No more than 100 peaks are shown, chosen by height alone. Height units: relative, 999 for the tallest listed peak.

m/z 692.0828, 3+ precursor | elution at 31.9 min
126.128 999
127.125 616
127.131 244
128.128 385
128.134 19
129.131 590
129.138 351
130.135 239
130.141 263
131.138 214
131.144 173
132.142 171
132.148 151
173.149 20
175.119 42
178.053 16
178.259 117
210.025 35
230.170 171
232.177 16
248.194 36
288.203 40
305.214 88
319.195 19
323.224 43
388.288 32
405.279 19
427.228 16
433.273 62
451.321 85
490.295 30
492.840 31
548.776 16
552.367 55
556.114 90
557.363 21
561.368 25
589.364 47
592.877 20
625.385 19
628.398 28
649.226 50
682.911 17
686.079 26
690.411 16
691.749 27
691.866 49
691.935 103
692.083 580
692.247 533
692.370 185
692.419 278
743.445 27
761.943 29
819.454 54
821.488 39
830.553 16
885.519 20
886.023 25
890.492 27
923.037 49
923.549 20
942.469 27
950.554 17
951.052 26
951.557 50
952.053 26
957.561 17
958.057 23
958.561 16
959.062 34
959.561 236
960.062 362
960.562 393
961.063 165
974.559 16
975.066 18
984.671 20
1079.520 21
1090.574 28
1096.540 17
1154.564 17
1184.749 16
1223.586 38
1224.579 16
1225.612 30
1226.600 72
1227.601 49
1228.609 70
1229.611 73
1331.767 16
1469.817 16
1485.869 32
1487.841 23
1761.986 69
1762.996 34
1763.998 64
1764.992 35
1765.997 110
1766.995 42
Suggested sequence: [TMTpro]-QGVTEAAEK[TMTpro]TK[TMTpro] [almost certain, 99%]
Modified residues: a TMTpro tag on the N-terminus, a TMTpro tag on K9 and a TMTpro tag on K11
Molecular formula: C72[13C]21H159N17[15N]6O28
Error: +0.7 ppm
Intensity explained: 60%
Residues whose order the peaks leave open: none
Ion assignments: tag reporter 126.128, tag reporter 127.125, tag reporter 127.131, tag reporter 128.128, tag reporter 128.134, tag reporter 129.131, tag reporter 129.138, tag reporter 130.135, tag reporter 130.141, tag reporter 131.138, tag reporter 131.144, tag reporter 132.142, tag reporter 132.148, whole tag 305.214, a1 405.279, b1 433.273, y1 451.321, b2 490.295, y3(2+) 492.840, y2 552.367, y4(2+) 557.363, a3 561.368, b3 589.364, y5(2+) 592.877, y6(2+) 628.398, parent-18(3+) 686.079, b4 690.411, parent(3+) 692.083, parent(3+) iso1 692.419, y8(2+) 743.445, b9(2+) 761.943, b5 819.454, y10(2+) 821.488, b6 890.492, y3 984.671, b8 1090.574, y5 1184.749, y8 1485.869

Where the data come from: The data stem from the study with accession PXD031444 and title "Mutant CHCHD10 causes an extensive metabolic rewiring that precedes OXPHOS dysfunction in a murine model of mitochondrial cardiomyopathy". The sample comes from Mus musculus. Sample conditions: material: heart. The peptides result from digestion with trypsin. Acquisition: HCD on Orbitrap Fusion Lumos.